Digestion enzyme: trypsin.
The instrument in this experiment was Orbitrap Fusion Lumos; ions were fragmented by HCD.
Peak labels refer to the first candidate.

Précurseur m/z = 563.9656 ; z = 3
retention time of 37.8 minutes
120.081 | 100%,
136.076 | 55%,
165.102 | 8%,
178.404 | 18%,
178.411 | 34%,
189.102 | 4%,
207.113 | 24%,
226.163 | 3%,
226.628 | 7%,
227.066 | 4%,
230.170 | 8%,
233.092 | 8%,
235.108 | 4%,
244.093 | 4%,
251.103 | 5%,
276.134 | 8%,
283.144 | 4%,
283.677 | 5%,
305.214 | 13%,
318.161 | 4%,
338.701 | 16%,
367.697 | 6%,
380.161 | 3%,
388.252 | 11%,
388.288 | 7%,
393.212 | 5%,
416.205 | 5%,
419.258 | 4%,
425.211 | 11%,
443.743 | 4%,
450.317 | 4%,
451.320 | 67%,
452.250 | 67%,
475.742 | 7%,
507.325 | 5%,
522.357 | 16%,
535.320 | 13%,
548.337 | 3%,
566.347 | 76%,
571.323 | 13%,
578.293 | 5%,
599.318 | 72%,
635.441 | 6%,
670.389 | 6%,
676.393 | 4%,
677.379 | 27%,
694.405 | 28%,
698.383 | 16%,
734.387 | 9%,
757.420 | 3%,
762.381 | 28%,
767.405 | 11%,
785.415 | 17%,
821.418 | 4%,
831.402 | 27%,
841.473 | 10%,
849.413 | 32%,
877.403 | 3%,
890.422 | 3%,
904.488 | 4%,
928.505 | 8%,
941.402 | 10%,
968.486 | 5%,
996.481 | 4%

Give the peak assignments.
y1	451.32
y1++	226.16
y2	566.35
y2++	283.68
y3	694.41
y4	841.47
y5	928.51
b1	452.25
b2	599.32
b3	762.38
b4	849.41
b5	996.48
y2-H2O	548.34
y3-H2O	676.39
y3-NH3	677.38
y3-H2O++	338.70
b2-CH4SO	535.32
b3-CH4SO	698.38
b4-CH4SO	785.42
b4-H2O	831.40
a2	571.32
a3	734.39
a4	821.42
a5	968.49
internal SF-CO	207.11
internal YS-H2O	233.09
internal SF	235.11
internal QD	244.09
internal YS	251.10
internal FQ	276.13
immonium F	120.08
immonium Y	136.08
whole tag	305.21

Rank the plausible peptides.
[TMTpro]-M[Oxidation]FYSFQDK[TMTpro]
Probability: 0.99

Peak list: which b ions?
b1, b2, b3, b4 and b5.

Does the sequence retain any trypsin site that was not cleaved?
Zero.

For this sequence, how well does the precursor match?
Using the theoretical m/z of 563.9649, one obtains an error of +1.2 ppm.

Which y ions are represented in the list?
y1, y2, y3, y4 and y5.